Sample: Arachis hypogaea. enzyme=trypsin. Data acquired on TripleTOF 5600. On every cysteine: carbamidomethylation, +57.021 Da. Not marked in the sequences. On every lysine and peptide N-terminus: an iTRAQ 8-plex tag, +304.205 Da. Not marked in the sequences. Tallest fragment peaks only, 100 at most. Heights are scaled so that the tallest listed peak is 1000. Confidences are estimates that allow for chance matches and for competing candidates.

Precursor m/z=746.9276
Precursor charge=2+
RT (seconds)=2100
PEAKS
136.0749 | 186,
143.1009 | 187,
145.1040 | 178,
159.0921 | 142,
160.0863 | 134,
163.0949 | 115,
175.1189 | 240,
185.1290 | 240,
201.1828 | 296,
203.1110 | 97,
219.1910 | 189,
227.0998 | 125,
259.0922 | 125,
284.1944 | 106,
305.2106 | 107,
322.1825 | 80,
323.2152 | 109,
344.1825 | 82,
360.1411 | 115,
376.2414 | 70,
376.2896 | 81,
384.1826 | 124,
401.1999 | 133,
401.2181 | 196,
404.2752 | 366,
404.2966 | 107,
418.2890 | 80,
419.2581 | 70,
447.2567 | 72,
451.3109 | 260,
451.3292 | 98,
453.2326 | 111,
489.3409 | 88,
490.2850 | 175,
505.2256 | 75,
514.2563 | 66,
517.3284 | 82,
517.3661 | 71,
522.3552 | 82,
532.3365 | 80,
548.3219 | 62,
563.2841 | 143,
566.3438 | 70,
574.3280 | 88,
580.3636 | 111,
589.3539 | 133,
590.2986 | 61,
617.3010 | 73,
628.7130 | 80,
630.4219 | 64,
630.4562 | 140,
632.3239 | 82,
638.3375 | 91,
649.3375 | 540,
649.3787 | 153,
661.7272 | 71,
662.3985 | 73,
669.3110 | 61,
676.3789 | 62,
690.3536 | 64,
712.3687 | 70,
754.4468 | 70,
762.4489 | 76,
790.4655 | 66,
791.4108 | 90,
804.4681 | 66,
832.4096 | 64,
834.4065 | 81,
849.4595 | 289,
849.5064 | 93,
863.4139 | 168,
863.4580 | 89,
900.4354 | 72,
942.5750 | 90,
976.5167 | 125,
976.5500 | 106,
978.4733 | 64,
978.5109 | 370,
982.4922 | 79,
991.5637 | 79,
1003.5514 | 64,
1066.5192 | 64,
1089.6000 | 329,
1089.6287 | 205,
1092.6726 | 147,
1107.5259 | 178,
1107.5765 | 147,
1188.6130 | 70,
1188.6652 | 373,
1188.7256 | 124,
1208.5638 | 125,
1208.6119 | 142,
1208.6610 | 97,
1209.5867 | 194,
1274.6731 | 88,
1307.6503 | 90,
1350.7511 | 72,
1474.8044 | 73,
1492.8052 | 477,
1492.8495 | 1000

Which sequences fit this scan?
VLLGYIEPER
P(correct): 0.99
Other possibilities: none

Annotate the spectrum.
136.0749 (Imm-Y), 175.1189 (y(1)), 376.2896 (a(1)), 384.1826 (y(3)-NH3), 401.2181 (y(3)), 404.2752 (b(1)), 517.3661 (b(2)), 630.4562 (b(3)), 863.4139 (y(7)), 976.5167 (y(8)), 1089.6000 (y(9)), 1092.6726 (b(7))

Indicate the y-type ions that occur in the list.
y1, y3, y7, y8 and y9.

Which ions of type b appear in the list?
b1, b2, b3 and b7.

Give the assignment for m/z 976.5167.
What appears at m/z 976.5167 is y(8), namely the last 8 residues (LGYIEPER), charge 1+.

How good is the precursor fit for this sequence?
Error in ppm: -13.2 (calculated m/z 746.9375).